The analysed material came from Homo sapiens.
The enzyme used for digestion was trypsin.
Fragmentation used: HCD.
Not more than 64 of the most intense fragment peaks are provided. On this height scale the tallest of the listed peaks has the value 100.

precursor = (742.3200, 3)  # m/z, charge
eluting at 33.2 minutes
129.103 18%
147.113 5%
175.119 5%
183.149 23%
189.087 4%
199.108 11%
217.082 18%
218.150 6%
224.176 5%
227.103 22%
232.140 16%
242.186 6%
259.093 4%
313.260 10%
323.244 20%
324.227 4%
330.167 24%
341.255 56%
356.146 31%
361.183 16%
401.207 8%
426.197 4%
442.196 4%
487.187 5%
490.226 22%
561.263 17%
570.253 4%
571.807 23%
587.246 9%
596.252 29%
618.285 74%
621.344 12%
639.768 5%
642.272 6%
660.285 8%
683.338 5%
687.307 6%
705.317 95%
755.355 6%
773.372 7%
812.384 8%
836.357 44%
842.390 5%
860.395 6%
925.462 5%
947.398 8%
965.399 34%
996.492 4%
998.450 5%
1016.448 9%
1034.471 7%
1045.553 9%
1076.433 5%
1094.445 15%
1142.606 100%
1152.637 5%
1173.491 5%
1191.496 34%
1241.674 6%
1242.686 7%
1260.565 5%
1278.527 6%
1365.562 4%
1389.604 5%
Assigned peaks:
- y1, 175.119
- y2, 232.140
- y3, 361.183
- y4, 490.226
- y5, 561.263
- y6, 618.285
- y7, 705.317
- y8, 836.357
- y9, 965.399
- y10, 1094.445
- y11, 1191.496
- y11²⁺, 596.252
- y12, 1278.527
- y12²⁺, 639.768
- y13, 1365.562
- b2, 217.082
- b3, 330.167
- b4, 401.207
- b7, 660.285
- b8, 773.372
- b9, 860.395
- b11, 1034.471
- b13, 1260.565
- b14, 1389.604
- y7-H2O, 687.307
- y9-H2O, 947.398
- y10-H2O, 1076.433
- y11-H2O, 1173.491
- y11-H2O²⁺, 587.246
- b7-H2O, 642.272
- b8-H2O, 755.355
- b9-H2O, 842.390
- b11-H2O, 1016.448
- a2, 189.087
- int(PE-CO), 199.108
- int(PE), 227.103
- int(EE), 259.093
- int(PEE), 356.146
- int(PEEM), 487.187
Sequences that fit:
1. TDLAN[Deamidated]GSLSSSPEEMSGAEEGR (firm)
Molecular formula: C87H141N25O41S
Precursor mass error: -2.5 ppm
Share of listed intensity explained: 64%
Bonds covered: 18 of 21
Species: Homo sapiens
Residues whose order the peaks leave open: T1-D2, N5-S7